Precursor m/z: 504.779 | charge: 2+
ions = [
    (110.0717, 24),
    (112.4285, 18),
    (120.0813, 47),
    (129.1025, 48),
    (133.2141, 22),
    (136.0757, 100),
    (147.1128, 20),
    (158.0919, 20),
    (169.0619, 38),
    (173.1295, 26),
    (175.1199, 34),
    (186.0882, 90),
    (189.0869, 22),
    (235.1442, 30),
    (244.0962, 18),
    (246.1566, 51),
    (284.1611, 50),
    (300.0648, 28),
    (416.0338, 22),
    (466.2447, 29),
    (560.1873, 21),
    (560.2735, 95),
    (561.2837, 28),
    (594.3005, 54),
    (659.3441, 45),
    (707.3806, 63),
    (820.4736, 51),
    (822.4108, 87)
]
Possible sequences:
1. STLLQYGAR, 0.99
Chemical formula: C44H73N13O14
Calculated monoisotopic mass: 1007.5400 Da
Cleavages seen: 6 of 8
Observed mass: 1007.543 Da
Matched peaks:
136.08	Y immonium
158.09	y(1)-NH3
175.12	y(1)
189.09	b(2)
246.16	y(2)
284.16	b(3)-H2O
466.24	y(4)
594.30	y(5)
707.38	y(6)
820.47	y(7)

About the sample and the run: Biotin labelling (50 µM); streptavidin bead enrichment; SP3 tryptic digestion; nanoLC on HSS-T3 C18 with a 40-min gradient; Orbitrap Exploris 480 positive-mode DDA Top10; label-free quantification in MaxQuant; three technical replicates. Sample details: organism: Plasmodium falciparum; strain: NF54; extract: streptavidin pull-down of biotinylated proteins; method: nanoLC-MS/MS Orbitrap Exploris 480 DDA positive mode. Digestion protease: trypsin. MS2 fragmentation method: HCD.